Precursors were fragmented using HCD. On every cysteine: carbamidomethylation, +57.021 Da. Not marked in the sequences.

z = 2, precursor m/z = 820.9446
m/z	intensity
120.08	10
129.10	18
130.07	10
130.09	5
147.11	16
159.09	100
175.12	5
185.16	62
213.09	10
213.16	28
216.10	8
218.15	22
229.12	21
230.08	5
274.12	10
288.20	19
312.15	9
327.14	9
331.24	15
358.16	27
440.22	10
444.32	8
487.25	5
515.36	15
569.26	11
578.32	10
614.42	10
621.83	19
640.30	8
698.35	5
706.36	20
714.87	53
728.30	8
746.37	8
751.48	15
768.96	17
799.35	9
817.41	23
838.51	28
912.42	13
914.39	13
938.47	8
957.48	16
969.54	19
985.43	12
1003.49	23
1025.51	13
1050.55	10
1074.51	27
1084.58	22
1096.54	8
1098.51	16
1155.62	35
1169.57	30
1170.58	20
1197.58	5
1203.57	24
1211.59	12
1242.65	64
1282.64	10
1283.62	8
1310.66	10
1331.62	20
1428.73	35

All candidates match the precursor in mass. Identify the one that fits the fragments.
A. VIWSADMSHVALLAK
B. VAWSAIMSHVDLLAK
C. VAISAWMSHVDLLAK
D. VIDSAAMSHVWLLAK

VIWSADMSHVALLAK, option A. Matched b and y ions per candidate: 19 for A, 6 for B, 6 for C and 13 for D.

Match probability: 0.99
Fragment annotation: immonium W (159.09) | y12 (1242.65) | a2 (185.16) | y13++ (714.87) | y13 (1428.73) | y11 (1155.62) | b2 (213.16) | y8 (838.51) | y2 (218.15) | y10 (1084.58) | y13-NH3++ (706.36) | y12++ (621.83) | y9 (969.54) | y1-H2O (129.10) | y1 (147.11) | y5 (515.36) | y7 (751.48) | y3 (331.24) | y11++ (578.32) | y6 (614.42) | int(WS) (274.12) | b12 (1310.66) | y4 (444.32) | y1-NH3 (130.09) | b11 (1197.58)